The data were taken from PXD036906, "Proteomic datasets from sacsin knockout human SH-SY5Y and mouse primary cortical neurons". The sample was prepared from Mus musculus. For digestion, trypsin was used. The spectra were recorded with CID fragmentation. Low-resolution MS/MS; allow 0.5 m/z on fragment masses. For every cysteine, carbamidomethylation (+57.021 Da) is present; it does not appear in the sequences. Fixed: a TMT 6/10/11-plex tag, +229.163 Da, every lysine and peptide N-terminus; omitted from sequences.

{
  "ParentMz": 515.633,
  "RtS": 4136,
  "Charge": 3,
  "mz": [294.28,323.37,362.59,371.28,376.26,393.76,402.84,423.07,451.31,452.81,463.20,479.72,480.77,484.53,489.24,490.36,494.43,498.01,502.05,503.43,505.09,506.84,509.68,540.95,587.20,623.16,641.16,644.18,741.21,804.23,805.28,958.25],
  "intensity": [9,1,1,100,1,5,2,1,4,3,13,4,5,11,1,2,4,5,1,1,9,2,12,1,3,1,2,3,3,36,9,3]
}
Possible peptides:
- NLPSYPGPNK 0.99
Mods: only the fixed ones | Monoisotopic mass: 1543.8764 Da | Backbone bonds with an ion: 4 of 9 | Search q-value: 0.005 | From protein: Ras GTPase-activating protein 3 (Rasa3, Q60790) | Residues: 23-32 | Organism: Mus musculus | Precursor neutral mass: 1543.877 Da
Fragment matches:
- y3, 587.20
- y3++, 294.28
- y4, 644.18
- y5, 741.21
- y5++, 371.28
- y6++, 452.81
- b4, 641.16
- b5, 804.23
- b6++, 451.31
- b7, 958.25
- b7++, 479.72
- b5-H2O++, 393.76
- parent-H2O+++, 509.68
- b5 13C, 805.28